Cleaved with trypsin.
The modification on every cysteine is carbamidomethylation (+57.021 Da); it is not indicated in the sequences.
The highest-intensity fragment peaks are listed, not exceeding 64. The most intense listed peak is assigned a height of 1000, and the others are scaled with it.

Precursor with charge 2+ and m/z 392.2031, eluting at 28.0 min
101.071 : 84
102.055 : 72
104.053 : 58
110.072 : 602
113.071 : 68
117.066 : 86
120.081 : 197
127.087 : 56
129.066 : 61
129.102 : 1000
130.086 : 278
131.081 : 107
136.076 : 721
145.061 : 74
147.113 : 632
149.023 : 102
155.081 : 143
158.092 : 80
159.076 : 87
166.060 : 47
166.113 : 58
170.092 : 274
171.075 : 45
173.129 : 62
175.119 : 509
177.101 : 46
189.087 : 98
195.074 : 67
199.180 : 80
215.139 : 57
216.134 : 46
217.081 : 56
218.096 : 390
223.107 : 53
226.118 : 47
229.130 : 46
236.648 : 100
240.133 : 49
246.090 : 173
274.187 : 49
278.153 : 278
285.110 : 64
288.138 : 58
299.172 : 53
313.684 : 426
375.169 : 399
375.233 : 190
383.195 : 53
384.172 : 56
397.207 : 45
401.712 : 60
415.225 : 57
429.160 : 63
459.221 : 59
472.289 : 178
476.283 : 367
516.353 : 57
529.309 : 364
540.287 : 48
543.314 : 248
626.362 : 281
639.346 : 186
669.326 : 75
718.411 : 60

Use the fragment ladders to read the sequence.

The precursor sits at m/z 392.2031 with charge 2+, so the neutral mass is 782.392 Da.

y series from the C-terminal end, starting value H2O + H+ (19.018):
y1 175.119: +156.101 = R
y2 274.187: +99.068 = V
y3 375.233: +101.046 = T
y4 476.283: +101.050 = T
y5 639.346: +163.063 = Y
The gap from the last y ion to the whole peptide (MH+) is 144.05, which corresponds to possibly G + S (order not shown)

Sequence with mass gaps: <gap 144.05>YTTVR.

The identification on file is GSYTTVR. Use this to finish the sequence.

Gap 144.05 -> GS (144.053)
The peptide's calculated mass is 782.392 Da.

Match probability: 0.98
Ion assignments: 175.119 y1 | 274.187 y2 | 375.233 y3 | 476.283 y4 | 639.346 y5 | 145.061 b2 | 158.092 y1-NH3 | 117.066 a2 | 383.195 prec-H2O(2+) | 136.076 Imm-Y